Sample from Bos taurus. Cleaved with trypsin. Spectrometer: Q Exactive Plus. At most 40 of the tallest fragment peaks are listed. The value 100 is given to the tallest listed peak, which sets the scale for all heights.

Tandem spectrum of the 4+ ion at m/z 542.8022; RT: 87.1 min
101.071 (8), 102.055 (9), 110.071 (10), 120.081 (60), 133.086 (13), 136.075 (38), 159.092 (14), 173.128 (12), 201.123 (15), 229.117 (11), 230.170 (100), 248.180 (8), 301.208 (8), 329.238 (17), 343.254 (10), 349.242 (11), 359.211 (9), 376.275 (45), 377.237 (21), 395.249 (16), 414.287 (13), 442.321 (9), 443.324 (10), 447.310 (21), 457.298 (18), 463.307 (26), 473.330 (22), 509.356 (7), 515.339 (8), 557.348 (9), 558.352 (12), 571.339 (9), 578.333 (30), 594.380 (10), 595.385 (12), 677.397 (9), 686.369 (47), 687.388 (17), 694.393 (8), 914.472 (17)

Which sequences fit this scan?
(tmt)-VQNDIDIYSLTVDSK(tmt) (prob. 99%)

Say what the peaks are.
whole tag = 230.170; b4 = 686.369; y1 = 376.275; immonium Y = 136.075; y3 = 578.333; y2 = 463.307; b2 = 457.298; b6 = 914.472; b1 = 329.238; y4 = 677.397; b3 = 571.339; immonium Q = 101.071

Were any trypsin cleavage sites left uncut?
No, none.

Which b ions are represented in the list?
b1, b2, b3, b4 and b6.